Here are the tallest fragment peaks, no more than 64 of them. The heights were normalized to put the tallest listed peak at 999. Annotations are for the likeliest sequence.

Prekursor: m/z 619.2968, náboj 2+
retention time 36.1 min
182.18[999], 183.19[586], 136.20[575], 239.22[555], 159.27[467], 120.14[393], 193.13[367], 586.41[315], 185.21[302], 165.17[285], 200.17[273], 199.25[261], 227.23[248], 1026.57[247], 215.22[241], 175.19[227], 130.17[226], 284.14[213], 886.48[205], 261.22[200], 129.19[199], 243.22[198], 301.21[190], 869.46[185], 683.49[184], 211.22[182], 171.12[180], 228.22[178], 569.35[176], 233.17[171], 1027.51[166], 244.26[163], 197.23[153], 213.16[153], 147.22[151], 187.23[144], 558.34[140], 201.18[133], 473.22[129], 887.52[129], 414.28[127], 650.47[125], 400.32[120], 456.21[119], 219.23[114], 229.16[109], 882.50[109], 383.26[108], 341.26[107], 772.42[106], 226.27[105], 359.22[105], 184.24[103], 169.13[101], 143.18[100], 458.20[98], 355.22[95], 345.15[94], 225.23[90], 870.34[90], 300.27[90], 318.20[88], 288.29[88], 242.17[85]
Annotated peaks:
  136.20 Imm-Y
  159.27 Imm-W
  182.18 y1
  226.27 b2-H2O
  227.23 b2-NH3
  239.22 y2
  341.26 b3-H2O
  359.22 b3
  456.21 b4-NH3
  473.22 b4
  569.35 b5-NH3
  586.41 b5
  772.42 b6
  869.46 b7-NH3
  870.34 b7-NH3+i
  886.48 b7
  887.52 b7+i
Interpretation: KDDNLWNLGY - firm
PTMs: none | Elemental formula: C56H80N14O18 | Calculated monoisotopic mass: 1236.5775 Da | Intensity explained: 36% | Backbone bonds with an ion: 7 of 9 | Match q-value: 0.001 | From protein: Dolichyl-diphosphooligosaccharide--protein glycosyltransferase subunit 2 (LOC412045, A0A7M7LQ41) | Precursor neutral mass: 1236.579 Da | Stretches of unproven order: K1-D3

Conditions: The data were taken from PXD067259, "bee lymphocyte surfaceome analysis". Biological source: Apis mellifera. Experimental condition: material: hemocytes; extract: cell-surface tryptic shaving peptides. Protein digestion was performed with trypsin. Which instrument and fragmentation? Orbitrap Exploris 240 and HCD. MS2 resolution: low (0.5 m/z tolerance).